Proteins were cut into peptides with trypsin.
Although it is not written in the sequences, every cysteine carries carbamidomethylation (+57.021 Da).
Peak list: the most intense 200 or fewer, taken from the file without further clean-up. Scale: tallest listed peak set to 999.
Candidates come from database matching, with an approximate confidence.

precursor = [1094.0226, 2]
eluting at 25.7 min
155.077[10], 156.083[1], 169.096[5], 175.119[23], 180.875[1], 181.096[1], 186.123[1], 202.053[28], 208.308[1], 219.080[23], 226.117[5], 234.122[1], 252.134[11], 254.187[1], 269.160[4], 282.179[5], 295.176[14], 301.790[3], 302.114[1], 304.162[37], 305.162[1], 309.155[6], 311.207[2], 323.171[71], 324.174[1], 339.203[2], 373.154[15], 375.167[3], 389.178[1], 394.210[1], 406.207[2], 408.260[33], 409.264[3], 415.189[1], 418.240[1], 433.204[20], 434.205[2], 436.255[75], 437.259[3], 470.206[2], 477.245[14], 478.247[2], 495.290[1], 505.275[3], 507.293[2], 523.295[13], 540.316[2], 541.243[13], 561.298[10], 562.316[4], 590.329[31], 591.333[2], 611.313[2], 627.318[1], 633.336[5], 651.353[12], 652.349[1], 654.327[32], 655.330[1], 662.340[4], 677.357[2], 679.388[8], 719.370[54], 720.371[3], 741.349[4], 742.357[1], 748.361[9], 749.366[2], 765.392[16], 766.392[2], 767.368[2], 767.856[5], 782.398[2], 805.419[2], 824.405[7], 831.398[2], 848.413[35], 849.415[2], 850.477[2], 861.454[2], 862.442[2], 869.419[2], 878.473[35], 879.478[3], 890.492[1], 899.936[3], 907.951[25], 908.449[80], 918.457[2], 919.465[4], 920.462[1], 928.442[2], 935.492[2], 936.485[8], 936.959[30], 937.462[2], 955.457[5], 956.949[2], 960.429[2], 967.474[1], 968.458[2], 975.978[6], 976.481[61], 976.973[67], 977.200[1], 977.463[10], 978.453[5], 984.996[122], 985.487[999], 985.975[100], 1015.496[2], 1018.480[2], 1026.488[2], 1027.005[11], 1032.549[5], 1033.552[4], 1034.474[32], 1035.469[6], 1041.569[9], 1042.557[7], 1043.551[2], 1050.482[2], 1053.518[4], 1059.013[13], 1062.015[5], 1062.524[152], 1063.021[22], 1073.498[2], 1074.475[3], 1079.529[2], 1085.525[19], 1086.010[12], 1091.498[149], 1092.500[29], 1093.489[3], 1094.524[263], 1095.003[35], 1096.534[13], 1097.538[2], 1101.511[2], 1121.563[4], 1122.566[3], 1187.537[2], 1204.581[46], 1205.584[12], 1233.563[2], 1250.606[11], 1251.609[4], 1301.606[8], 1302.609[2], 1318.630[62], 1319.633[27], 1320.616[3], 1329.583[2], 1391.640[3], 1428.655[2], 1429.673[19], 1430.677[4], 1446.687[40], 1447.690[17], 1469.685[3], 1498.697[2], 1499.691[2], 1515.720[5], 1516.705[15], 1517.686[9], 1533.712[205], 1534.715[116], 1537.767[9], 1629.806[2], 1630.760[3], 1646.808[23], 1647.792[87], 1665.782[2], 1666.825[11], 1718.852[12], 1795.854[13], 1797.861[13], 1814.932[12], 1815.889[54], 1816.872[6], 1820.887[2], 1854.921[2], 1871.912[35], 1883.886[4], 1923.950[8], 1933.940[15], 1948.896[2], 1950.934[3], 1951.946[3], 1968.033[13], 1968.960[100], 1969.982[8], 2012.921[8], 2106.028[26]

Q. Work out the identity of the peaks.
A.
  175.119 y(1)
  219.080 b(2)
  226.117 internal GPA
  252.134 b(3)-CH4SO
  282.179 internal PAI
  302.114 internal M(ox)PG
  304.162 y(2)
  305.162 y(2) M+1
  309.155 b(4)-CH4SO
  323.171 internal PGPA
  324.174 internal PGPA M+1
  339.203 internal GPAI
  373.154 b(4)
  406.207 b(5)-CH4SO
  415.189 y(3)-H2O
  433.204 y(3)
  434.205 y(3) M+1
  436.255 internal PGPAI
  437.259 internal PGPAI M+1
  470.206 b(5)
  477.245 b(6)-CH4SO
  478.247 b(6)-CH4SO M+1
  541.243 b(6)
  561.298 y(4)
  590.329 b(7)-CH4SO
  591.333 b(7)-CH4SO M+1
  611.313 internal PAISQN
  654.327 b(7)
  655.330 b(7) M+1
  662.340 y(5)
  677.357 b(8)-CH4SO
  719.370 y(6)
  720.371 y(6) M+1
  767.368 y(14)^2
  805.419 b(9)-CH4SO
  848.413 y(7)
  849.415 y(7) M+1
  869.419 b(9)
  907.951 y(17)^2
  919.465 b(10)-CH4SO
  920.462 b(10)-CH4SO M+1
  960.429 y(8)-NH3
  975.978 y(19)-H2O^2
  976.481 y(19)-NH3^2
  984.996 y(19)^2
  1032.549 b(11)-CH4SO
  1033.552 b(11)-CH4SO M+1
  1034.474 y(9)
  1035.469 y(9) M+1
  1062.015 p-CH4SO^2
  1073.498 y(10)-H2O
  1074.475 y(10)-NH3
  1079.529 b(11)-NH3
  1091.498 y(10)
  1092.500 y(10) M+1
  1096.534 b(11)
  1097.538 b(11) M+1
  1204.581 y(11)
  1205.584 y(11) M+1
  1301.606 y(12)-NH3
  1302.609 y(12)-NH3 M+1
  1318.630 y(12)
  1319.633 y(12) M+1
  1446.687 y(13)
  1447.690 y(13) M+1
  1515.720 y(14)-H2O
  1533.712 y(14)
  1534.715 y(14) M+1
  1646.808 y(15)
  1797.861 y(17)-NH3
  1871.912 y(18)
  1883.886 b(19)
  1950.934 y(19)-H2O
  1951.946 y(19)-H2O M+1
  1968.960 y(19)
  2012.921 b(20)

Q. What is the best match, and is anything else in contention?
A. AM(ox)PGPAISQNIGGEEGTKEER 99%